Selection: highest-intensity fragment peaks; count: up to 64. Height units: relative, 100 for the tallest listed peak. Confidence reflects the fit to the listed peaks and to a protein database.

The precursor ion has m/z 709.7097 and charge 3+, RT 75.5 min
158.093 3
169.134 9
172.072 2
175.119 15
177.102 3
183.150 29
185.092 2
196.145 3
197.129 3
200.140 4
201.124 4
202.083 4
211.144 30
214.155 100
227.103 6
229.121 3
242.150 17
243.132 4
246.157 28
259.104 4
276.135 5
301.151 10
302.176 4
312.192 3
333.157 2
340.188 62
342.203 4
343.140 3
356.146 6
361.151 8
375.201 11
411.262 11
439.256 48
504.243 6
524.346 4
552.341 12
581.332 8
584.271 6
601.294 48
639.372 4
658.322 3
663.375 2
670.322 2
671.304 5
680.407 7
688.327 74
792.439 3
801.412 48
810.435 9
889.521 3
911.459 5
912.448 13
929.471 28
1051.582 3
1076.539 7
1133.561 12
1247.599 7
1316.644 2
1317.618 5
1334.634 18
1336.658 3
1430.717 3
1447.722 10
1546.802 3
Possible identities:
#1 (+57.02)-ALPLEVISNGFQISPEEAR, probability 0.50
#2 none of these, probability 0.50
Precursor neutral mass: 2126.107 Da
Peak annotations: 214.155 (a2) | 688.327 (y6) | 340.188 (internal PLE) | 801.412 (y7) | 439.256 (internal PLEV) | 601.294 (y5) | 211.144 (internal LP) | 183.150 (internal LP-28) | 929.471 (y8) | 246.157 (y2) | 1334.634 (y12) | 242.150 (b2) | 175.119 (y1) | 912.448 (y8-17) | 1133.561 (y10) | 552.341 (internal PLEVI) | 375.201 (y3) | 1447.722 (y13) | 301.151 (y5^2) | 581.332 (b5) | 1076.539 (y9) | 1247.599 (y11) | 584.271 (y5-17) | 504.243 (y4) | 356.146 (internal PEE) | 227.103 (internal PE) | 671.304 (y6-17) | 1317.618 (y12-17) | 276.135 (internal FQ) | 911.459 (y8-18) | 201.124 (internal IS) | 342.203 (internal LEV) | 259.104 (internal SNG) | 202.083 (internal SN) | 639.372 (internal PLEVIS) | 158.093 (y1-17) | 1546.802 (y14) | 229.121 (internal EV) | 1051.582 (b10) | 333.157 (internal GFQ) | 172.072 (internal NG) | 670.322 (y6-18) | 185.092 (internal SP)

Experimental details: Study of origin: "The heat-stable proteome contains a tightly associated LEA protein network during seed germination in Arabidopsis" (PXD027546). In terms of species, the sample is from Arabidopsis thaliana. Sample details: strain: Col-0; genotype: wild type; extract: heat-stable protein fraction. The protease used was trypsin. Spectra were recorded on Q Exactive HF using HCD fragmentation.